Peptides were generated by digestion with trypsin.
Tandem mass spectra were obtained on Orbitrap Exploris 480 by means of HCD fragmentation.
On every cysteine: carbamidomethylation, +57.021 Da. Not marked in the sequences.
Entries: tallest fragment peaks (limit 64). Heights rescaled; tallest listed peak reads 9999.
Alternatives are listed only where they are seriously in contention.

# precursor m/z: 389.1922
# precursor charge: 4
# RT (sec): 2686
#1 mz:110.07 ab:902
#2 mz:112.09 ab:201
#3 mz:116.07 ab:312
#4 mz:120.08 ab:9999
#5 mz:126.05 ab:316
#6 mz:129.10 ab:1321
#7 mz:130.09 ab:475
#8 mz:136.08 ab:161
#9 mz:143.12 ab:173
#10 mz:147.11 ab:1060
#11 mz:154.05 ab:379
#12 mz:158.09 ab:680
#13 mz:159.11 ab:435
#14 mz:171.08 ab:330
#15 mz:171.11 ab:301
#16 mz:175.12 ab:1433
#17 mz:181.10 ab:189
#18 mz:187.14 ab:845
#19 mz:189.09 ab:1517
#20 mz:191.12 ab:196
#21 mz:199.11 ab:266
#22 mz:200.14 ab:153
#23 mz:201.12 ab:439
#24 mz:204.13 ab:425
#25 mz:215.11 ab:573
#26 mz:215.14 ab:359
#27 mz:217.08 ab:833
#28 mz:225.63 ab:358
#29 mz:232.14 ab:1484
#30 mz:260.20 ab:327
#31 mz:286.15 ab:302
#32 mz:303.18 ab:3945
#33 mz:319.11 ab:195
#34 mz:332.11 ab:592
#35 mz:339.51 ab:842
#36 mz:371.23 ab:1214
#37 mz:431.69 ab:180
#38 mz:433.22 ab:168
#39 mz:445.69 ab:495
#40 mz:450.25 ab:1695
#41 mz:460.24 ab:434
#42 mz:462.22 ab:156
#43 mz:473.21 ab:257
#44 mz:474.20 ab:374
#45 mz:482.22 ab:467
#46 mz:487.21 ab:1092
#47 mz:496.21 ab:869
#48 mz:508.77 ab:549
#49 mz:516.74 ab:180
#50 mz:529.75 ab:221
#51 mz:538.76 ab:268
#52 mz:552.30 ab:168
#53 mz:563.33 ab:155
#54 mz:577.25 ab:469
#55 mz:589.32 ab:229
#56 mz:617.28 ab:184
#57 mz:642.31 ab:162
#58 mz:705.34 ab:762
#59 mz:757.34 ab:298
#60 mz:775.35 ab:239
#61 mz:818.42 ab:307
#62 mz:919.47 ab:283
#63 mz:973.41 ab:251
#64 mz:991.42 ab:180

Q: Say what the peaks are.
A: H immonium (110.07); R-NH3 immonium (112.09); F immonium (120.08); y1-NH3 (158.09); y1 (175.12); int TL-CO (187.14); a2 (189.09); y2-NH3 (215.11); int TL (215.14); b2 (217.08); y4^2 (225.63); y2 (232.14); y3-NH3 (286.15); y3 (303.18); b3 (332.11); y4-NH3 (433.22); b8^2 (445.69); y4 (450.25); b9-H2O^2 (487.21); b9^2 (496.21); y5 (563.33); b9-H2O (973.41); b9 (991.42)

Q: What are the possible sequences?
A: SEDLNHHGTLFAGR
P(correct): 0.99
Competing matches: nothing close

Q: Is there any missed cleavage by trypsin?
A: No, none.

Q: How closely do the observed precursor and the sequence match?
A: By calculation the m/z is 389.1918, which means an error of +0.9 ppm.

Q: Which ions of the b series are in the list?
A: b2, b3, b8 and b9.